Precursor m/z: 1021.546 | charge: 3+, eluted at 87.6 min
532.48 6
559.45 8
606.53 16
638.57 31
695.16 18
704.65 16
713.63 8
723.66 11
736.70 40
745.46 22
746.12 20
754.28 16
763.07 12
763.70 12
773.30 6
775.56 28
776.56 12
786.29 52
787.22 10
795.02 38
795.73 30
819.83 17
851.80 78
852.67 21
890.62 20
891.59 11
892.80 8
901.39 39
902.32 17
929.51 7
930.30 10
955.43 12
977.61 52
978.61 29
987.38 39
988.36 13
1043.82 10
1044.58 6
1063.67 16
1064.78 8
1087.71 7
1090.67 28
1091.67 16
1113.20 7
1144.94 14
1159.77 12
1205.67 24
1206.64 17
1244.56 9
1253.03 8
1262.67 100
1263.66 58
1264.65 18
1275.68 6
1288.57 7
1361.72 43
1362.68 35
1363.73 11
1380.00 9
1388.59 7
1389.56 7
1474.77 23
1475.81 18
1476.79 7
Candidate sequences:
1. [+304.2054]-M[+15.9949]VNRLEPDITVIVGDLSDSEASILR, very strong, 99%
Molecular formula: C124[13C]7H224N35[15N]O45S
Calculated monoisotopic mass: 3061.6272 Da
Explained intensity: 67%
Protein match: Transmembrane protein with metallophosphoesterase domain (Tmppe, A0A8I6A1H4)
Neutral mass: 3061.616 Da
Stretches of unproven order: M1-E6, P7-D8, S19-E20, S22-I23, L24-R25
Assigned peaks: 1262.67 -> y12+, 851.80 -> b12++, 1263.66 -> y12+ 13C, 977.61 -> y9+, 1361.72 -> y13+, 901.39 -> b13++, 987.38 -> b15++, 795.02 -> b11++, 1362.68 -> y13+ 13C, 638.57 -> b8++, 978.61 -> y9+ 13C, 775.56 -> y7+, 1090.67 -> y10+, 1205.67 -> y11+, 1474.77 -> y14+, 745.46 -> b10++, 890.62 -> y8+, 1475.81 -> y14+ 13C, 695.16 -> b9++, 1206.64 -> y11+ 13C, 1063.67 -> b6+, 1091.67 -> y10+ 13C, 1144.94 -> b18++, 776.56 -> y7+ 13C, 891.59 -> y8+ 13C, 1043.82 -> b16++, 559.45 -> y5+, 1253.03 -> b20++, 1064.78 -> b6+ 13C, 1288.57 -> b21++, 1388.59 -> b23++, 929.51 -> b14++, 532.48 -> b6++, 1275.68 -> b8+

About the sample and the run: The sample comes from Rattus rattus. Recorded for this sample: material: INS-1E insulinoma cells; strain: INS-1E. Digested with trypsin. Fragmentation by CID; spectra measured on LTQ Orbitrap Velos. Fragment tolerance: 0.5 m/z.